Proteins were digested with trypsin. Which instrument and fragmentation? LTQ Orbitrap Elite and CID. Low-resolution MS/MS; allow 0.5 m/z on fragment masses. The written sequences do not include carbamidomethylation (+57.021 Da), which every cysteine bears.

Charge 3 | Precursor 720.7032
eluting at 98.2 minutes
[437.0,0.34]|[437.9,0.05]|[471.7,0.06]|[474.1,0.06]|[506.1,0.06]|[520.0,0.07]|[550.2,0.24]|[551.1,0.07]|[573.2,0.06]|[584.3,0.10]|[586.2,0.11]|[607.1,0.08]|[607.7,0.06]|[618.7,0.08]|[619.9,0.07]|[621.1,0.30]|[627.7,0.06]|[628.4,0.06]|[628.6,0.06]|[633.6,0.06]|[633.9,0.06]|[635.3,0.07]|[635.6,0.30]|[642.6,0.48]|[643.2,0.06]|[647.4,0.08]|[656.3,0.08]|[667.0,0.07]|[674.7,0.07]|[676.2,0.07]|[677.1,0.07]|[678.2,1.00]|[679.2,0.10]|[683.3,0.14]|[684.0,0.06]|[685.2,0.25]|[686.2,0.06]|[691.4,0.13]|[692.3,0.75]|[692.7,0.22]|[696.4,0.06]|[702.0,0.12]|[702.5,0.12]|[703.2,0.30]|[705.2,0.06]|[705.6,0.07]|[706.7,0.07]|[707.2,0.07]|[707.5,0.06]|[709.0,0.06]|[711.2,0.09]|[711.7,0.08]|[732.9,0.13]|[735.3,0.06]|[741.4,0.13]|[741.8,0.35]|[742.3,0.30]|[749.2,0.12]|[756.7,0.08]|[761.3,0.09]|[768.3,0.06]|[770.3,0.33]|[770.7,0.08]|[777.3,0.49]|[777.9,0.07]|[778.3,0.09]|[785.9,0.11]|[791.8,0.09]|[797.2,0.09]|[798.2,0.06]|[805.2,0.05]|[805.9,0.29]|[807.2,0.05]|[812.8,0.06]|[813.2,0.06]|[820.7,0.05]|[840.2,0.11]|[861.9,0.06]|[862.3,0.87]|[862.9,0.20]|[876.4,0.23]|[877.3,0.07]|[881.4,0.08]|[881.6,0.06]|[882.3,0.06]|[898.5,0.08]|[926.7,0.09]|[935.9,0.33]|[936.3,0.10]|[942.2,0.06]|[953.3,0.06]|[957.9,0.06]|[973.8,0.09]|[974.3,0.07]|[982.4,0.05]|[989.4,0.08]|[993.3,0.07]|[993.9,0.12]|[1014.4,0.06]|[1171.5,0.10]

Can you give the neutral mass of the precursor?
Applying (m/z − 1.00728) × 3 yields 2159.088 Da.

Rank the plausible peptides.
  IRDEVQEDADIVVGAIFDR: very high

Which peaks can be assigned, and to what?
437.0 y3 +FDR | 550.2 y4 +I | 621.1 y5 +A | 678.2 y6 +G | 777.3 y7 +V | 876.4 y8 +V | 989.4 y9 +I | 741.4 b6 | 1171.5 b10 | 586.2 b10++ | 642.6 b11++ +I | 692.3 b12++ +V | 741.8 b13++ +V | 770.3 b14++ +G | 805.9 b15++ +A | 862.3 b16++ +I | 935.9 b17++ +F | 732.9 b13-H2O++ | 761.3 b14-H2O++ | 683.3 b12-H2O++ or y18+++ | 437.9 y3 isotope | 551.1 y4 isotope | 679.2 y6 isotope | 877.3 y8 isotope

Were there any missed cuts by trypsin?
Yes, 1: after R2.

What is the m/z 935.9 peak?
m/z 935.9 is labelled b17++, which refers to the first 17 residues (IRDEVQEDADIVVGAIF), charge 2+.

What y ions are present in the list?
y3, y4, y5, y6, y7, y8 and y9.

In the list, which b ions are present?
b6, b10, b11, b12, b13, b14, b15, b16 and b17.